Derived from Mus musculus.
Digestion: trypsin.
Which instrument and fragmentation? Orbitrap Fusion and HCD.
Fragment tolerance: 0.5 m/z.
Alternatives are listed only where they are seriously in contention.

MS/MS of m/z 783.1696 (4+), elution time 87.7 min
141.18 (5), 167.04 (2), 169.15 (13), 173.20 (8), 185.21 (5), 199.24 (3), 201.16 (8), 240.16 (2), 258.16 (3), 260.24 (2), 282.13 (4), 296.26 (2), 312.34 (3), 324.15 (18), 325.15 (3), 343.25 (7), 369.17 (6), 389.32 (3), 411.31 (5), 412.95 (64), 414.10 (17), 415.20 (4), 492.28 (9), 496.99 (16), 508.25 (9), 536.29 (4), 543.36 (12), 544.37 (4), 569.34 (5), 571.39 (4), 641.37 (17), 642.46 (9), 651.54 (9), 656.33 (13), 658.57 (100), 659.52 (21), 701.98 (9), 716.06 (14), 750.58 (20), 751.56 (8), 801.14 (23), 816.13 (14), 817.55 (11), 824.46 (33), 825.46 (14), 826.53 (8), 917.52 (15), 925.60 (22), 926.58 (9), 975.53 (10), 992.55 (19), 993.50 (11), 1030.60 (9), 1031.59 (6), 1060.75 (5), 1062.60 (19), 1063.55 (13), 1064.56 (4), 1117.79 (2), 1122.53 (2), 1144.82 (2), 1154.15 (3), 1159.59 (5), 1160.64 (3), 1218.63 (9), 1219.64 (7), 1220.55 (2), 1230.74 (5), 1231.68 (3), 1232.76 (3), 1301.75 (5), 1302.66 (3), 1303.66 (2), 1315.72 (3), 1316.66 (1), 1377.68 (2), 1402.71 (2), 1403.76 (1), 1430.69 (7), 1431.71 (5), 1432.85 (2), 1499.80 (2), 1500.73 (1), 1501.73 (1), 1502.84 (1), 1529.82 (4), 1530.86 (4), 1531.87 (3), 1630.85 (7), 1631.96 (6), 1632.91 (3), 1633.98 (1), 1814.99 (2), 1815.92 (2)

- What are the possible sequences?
  SIISRLFGTSPAAEVTPSPPEPAPALEAPAR 99%

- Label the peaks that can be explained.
  173.20 (a2) | 201.16 (b2) | 296.26 (b3-H2O) | 343.25 (y3) | 412.95 (y8 2+) | 496.99 (y10 2+) | 543.36 (y5) | 544.37 (y5 iso1) | 651.54 (b13 2+) | 656.33 (y6) | 658.57 (y13 2+) | 701.98 (y14 2+) | 716.06 (b14 2+) | 750.58 (y15 2+) | 801.14 (y16 2+) | 816.13 (b16 2+) | 817.55 (b7) | 824.46 (y8) | 825.46 (y8 iso1) | 975.53 (b9) | 992.55 (y10) | 993.50 (y10 iso1) | 1060.75 (b21-H2O 2+) | 1062.60 (b10) | 1063.55 (b10 iso1) | 1159.59 (b11) | 1160.64 (b11 iso1) | 1218.63 (y12) | 1219.64 (y12 iso1) | 1301.75 (b13) | 1302.66 (b13 iso1) | 1315.72 (y13) | 1316.66 (y13 iso1) | 1402.71 (y14) | 1403.76 (y14 iso1) | 1430.69 (b14) | 1431.71 (b14 iso1) | 1499.80 (y15) | 1500.73 (y15 iso1) | 1529.82 (b15) | 1530.86 (b15 iso1) | 1630.85 (b16) | 1631.96 (b16 iso1) | 1814.99 (b18) | 1815.92 (b18 iso1)

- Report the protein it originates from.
  Rab-like protein 6 (Rabl6, Q5U3K5), residues 368 to 398.

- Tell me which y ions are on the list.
  y3, y5, y6, y8, y10, y12, y13, y14, y15 and y16.

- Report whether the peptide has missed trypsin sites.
  Missed cleavage count: 1; located after R5.